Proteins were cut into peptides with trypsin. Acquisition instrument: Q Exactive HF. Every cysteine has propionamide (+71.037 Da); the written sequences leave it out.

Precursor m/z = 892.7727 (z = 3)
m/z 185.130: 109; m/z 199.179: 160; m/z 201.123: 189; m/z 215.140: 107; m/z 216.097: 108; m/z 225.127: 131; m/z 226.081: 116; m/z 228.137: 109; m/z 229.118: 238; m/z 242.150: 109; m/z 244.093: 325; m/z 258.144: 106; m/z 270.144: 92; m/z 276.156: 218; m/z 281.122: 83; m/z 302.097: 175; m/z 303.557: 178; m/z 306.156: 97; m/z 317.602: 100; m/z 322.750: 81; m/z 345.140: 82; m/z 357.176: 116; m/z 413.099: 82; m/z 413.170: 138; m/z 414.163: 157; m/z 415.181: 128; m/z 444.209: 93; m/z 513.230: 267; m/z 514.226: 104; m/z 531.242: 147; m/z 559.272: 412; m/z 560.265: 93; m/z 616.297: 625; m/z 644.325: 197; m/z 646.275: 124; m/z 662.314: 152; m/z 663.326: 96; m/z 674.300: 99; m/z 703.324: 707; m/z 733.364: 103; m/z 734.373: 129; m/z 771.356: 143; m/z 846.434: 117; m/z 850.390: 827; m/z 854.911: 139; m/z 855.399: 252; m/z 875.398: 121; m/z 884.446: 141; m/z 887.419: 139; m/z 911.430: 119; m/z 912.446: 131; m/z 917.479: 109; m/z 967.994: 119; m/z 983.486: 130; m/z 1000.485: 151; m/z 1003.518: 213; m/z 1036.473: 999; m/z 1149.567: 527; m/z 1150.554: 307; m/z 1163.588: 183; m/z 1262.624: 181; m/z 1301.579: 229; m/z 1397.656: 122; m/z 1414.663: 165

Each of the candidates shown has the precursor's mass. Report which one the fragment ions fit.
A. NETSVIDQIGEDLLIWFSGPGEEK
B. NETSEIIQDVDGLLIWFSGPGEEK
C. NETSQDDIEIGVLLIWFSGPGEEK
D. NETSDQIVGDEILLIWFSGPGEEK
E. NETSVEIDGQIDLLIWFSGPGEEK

A, sequence NETSVIDQIGEDLLIWFSGPGEEK.

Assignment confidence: near certain, 99%
Assignments: 276.156 y2, 559.272 y5, 616.297 y6, 703.324 y7, 850.390 y8, 1036.473 y9, 1149.567 y10, 1262.624 y11, 244.093 b2, 345.140 b3, 531.242 b5, 644.325 b6, 887.419 b8, 1000.485 b9, 1301.579 b12, 1414.663 b13, 258.144 y2-H2O, 444.209 y4-H2O, 226.081 b2-H2O, 414.163 b4-H2O, 513.230 b5-H2O, 983.486 b9-NH3, 1397.656 b13-NH3, 216.097 a2, 201.123 internal ID-CO, 229.118 internal ID, 242.150 internal QI, 302.097 internal GED, 357.176 internal IDQ, 415.181 internal IGED